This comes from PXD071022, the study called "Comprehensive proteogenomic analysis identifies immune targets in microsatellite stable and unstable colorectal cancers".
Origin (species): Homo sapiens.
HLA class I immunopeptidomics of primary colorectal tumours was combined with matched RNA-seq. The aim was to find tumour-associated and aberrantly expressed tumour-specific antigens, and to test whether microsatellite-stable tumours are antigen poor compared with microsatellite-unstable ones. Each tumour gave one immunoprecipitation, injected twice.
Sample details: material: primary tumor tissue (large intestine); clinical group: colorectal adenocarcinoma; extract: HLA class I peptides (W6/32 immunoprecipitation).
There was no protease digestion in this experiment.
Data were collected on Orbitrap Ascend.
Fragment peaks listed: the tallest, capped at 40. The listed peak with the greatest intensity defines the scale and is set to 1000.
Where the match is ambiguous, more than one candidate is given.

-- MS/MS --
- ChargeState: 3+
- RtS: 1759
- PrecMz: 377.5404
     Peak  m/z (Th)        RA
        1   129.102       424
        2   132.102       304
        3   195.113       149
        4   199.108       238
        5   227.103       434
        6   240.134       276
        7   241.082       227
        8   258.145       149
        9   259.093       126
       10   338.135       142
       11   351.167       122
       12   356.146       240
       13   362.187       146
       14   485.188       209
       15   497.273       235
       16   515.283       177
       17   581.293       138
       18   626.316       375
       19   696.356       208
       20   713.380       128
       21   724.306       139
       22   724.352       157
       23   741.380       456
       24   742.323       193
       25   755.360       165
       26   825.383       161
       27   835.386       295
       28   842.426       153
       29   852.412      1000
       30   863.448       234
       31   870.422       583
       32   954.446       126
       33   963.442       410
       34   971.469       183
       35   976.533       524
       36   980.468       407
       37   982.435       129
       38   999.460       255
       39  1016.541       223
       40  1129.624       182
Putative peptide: EEKPKTEAKA (leaning, 80%); alternatively anything else (doubtful, 20%)
Observed mass: 1129.599 Da
Fragment ions: b2+ = 259.093; b6+ = 713.380; b7+ = 842.426; b2-H2O+ = 241.082; b6-NH3+ = 696.356; b7-NH3+ = 825.383